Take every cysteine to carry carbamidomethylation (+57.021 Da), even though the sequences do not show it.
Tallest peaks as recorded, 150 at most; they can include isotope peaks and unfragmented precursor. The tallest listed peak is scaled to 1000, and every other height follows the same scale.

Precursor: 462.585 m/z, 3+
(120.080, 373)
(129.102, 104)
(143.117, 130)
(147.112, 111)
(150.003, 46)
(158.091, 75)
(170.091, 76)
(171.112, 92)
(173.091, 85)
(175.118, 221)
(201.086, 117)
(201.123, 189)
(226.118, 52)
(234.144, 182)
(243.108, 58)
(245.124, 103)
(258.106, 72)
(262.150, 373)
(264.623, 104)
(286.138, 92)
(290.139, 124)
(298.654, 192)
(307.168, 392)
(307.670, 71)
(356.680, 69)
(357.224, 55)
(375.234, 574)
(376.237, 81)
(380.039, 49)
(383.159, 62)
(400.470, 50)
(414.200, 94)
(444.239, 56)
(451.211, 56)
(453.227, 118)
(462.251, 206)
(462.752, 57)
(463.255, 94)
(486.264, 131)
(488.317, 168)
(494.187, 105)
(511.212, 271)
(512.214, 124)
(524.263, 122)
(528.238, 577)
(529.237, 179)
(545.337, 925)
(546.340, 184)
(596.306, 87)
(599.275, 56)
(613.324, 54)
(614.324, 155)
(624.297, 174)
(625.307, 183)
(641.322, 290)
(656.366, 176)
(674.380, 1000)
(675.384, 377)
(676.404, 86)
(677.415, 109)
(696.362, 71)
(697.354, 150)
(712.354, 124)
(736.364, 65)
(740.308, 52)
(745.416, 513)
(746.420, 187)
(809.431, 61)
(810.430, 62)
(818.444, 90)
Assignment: IGDQNIAEGLISR - almost certain, 99%
Modified residues: none
Formula: C58H100N18O21
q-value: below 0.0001
From protein: Staphylococcal nuclease domain-containing protein 1 (tsn-1, Q19328)
Location: 441-453
Order not shown by the fragments: I1-G2
Fragment assignments:
175.118  y1
262.150  y2
375.234  y3
488.317  y4
545.337  y5
674.380  y6
745.416  y7
171.112  b2
286.138  b3
414.200  b4
528.238  b5
641.322  b6
712.354  b7
158.091  y1-NH3
245.124  y2-NH3
357.224  y3-H2O
656.366  y6-H2O
511.212  b5-NH3
624.297  b6-NH3
143.117  a2
613.324  a6
173.091  int. AE-CO
201.086  int. AE
201.123  int. IS
243.108  int. QN
258.106  int. AEG
376.237  y3+i
512.214  b5-NH3+i
529.237  b5+i
546.340  y5+i
675.384  y6+i
746.420  y7+i

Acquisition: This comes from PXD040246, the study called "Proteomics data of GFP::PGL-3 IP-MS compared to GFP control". The sample was prepared from Caenorhabditis elegans. Experimental condition: material: embryos; treatment: heat stress (26 °C); extract: GFP-Trap immunoprecipitation. Proteolysis: trypsin. For these measurements the instrument was Orbitrap Exploris 480 and fragmentation was done by HCD.